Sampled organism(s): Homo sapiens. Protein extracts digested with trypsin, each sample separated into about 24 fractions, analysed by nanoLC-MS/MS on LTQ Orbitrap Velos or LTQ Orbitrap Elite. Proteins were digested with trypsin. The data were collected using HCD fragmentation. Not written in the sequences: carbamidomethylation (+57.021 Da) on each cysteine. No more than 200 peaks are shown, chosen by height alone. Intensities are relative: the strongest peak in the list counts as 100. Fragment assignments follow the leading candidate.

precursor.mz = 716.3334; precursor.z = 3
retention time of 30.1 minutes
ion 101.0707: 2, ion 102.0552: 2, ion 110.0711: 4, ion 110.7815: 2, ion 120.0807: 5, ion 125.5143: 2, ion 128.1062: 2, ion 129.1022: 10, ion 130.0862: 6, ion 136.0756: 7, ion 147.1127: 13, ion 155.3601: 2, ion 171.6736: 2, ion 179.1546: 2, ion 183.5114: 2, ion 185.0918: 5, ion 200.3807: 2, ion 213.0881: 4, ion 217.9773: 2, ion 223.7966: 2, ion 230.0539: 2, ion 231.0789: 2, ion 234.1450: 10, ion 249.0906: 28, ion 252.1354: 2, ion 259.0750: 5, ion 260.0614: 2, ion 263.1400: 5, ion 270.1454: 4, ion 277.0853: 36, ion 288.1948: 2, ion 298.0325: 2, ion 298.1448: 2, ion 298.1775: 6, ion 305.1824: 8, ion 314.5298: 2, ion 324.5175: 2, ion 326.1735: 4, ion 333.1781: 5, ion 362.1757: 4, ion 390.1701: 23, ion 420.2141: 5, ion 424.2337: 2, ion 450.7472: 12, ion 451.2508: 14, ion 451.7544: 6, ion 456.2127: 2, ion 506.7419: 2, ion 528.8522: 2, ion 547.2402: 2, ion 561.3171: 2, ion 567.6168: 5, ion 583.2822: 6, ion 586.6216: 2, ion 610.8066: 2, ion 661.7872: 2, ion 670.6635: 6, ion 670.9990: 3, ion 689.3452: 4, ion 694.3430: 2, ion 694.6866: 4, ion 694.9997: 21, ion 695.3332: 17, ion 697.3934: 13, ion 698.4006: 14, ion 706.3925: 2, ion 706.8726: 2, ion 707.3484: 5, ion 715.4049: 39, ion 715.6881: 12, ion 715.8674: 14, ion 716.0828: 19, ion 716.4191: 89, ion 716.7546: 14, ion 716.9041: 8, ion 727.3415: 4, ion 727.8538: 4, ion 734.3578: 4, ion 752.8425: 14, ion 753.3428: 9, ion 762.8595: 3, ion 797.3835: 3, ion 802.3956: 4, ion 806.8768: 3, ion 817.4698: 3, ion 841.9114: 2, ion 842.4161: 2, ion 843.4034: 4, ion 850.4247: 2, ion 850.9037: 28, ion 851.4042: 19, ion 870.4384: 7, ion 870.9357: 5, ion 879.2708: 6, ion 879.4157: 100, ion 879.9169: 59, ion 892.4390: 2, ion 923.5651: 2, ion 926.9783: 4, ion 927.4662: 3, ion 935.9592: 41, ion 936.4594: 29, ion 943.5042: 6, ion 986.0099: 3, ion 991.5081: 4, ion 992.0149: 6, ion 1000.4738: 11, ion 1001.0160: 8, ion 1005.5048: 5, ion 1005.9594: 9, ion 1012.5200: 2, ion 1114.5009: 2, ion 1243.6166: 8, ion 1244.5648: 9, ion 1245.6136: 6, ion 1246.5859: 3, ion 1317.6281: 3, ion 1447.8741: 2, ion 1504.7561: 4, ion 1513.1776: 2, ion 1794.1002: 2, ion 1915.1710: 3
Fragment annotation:
147.1127  y1
234.1450  y2
305.1824  y3
420.2141  y4
752.8425  y13^2
850.9037  y15^2
879.4157  y16^2
935.9592  y17^2
1000.4738  y18^2
277.0853  b2
390.1701  b3
129.1022  y1-H2O
130.0862  y1-NH3
213.0881  b2-CH4SO
259.0750  b2-H2O
326.1735  b3-CH4SO
1246.5859  b12-H2O
249.0906  a2
362.1757  a3
694.9997  p-CH4SO^3
102.0552  imm. E
110.0711  imm. H
120.0807  imm. F
136.0756  imm. Y
695.3332  p-CH4SO^3 iso1
753.3428  y13^2 iso1
851.4042  y15^2 iso1
879.9169  y16^2 iso1
936.4594  y17^2 iso1
Peptide call: M[Oxidation]EIGPVSSSRFGHYYDASK (prob. 99%)
Modified residues: oxidation on M1
Chemical formula: C94H139N25O31S
Monoisotopic mass: 2145.9790 Da
Share of listed intensity explained: 50%
Bond coverage: 9 of 18
Protein: Elongator complex protein 4 (ELP4, Q96EB1)
Location: 170-188
Protein's organism: Homo sapiens
Precursor neutral mass: 2145.978 Da
Residues whose order the peaks leave open: P5-V6, S7-Y15